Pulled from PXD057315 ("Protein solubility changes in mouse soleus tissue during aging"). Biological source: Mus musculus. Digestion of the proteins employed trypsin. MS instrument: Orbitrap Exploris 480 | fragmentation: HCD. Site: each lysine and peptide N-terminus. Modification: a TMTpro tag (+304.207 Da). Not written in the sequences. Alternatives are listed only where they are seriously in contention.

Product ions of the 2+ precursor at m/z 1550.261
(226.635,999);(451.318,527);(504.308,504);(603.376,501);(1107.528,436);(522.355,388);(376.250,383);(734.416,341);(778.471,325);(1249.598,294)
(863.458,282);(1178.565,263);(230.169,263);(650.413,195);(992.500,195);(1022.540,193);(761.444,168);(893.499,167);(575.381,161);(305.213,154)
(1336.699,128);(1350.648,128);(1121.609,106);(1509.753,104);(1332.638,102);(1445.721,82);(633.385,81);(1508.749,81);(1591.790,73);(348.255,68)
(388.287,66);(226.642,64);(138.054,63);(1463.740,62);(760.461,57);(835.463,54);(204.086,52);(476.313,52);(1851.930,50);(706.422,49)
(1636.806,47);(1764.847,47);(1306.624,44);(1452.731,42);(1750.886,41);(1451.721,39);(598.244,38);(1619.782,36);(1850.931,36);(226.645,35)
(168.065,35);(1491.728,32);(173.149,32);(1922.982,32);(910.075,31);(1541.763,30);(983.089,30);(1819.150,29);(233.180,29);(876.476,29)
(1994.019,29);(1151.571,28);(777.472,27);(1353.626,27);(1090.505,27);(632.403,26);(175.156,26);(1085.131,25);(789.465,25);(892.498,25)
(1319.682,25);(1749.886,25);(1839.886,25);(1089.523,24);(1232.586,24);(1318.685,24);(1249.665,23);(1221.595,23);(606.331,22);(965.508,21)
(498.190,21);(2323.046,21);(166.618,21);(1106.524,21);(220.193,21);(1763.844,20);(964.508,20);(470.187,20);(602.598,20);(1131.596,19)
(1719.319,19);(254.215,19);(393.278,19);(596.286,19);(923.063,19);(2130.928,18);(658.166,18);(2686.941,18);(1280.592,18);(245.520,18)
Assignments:
* 451.318 = y1+
* 504.308 = b2+
* 603.376 = b3+
* 1107.528 = b7+
* 522.355 = y2+
* 376.250 = b1+
* 734.416 = b4+
* 778.471 = y4+
* 1249.598 = b9+
* 863.458 = b5+
* 1178.565 = b8+
* 650.413 = y3+
* 992.500 = b6+
* 1022.540 = y6+
* 761.444 = y4-NH3+
* 893.499 = y5+
* 575.381 = a3+
* 305.213 = tag ion
* 1336.699 = y9+
* 1350.648 = b10+
* 1121.609 = y7+
* 1509.753 = y11+ isotope
* 1332.638 = b10-H2O+
* 1445.721 = b11-H2O+
* 633.385 = y3-NH3+
* 1508.749 = y11+
* 1591.790 = b12+
* 348.255 = a1+
* 1463.740 = b11+
* 760.461 = y4-H2O+
* 835.463 = a5+
* 476.313 = a2+
* 1851.930 = y14+ isotope
* 706.422 = a4+
* 1636.806 = y12+
* 1452.731 = y10+ isotope
* 1750.886 = y13+ isotope
* 1451.721 = y10+
* 1619.782 = y12-NH3+
* 1850.931 = y14+
* 1491.728 = y11-NH3+
* 1541.763 = precursor-NH3++
* 876.476 = y5-NH3+
* 1090.505 = b7-NH3+
* 632.403 = y3-H2O+
* 1319.682 = y9-NH3+
* 1749.886 = y13+
* 1089.523 = b7-H2O+
* 1318.685 = y9-H2O+
* 1249.665 = y8+
* 965.508 = a6+ isotope
* 1763.844 = b14+
* 964.508 = a6+
Sequence: AQVMEEDAATLQGDSQVEDQQAK
Est. probability: 90%
Modified residues: only the fixed ones
Chemical formula: C116[13C]14H213N31[15N]4O49S
Share of listed intensity explained: 74%
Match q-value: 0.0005
Source protein: Transforming, acidic coiled-coil containing protein 2 (Tacc2, E9Q8T1)
Protein's organism: Mus musculus
Measured neutral mass: 3098.507 Da
Residues whose order the peaks leave open: none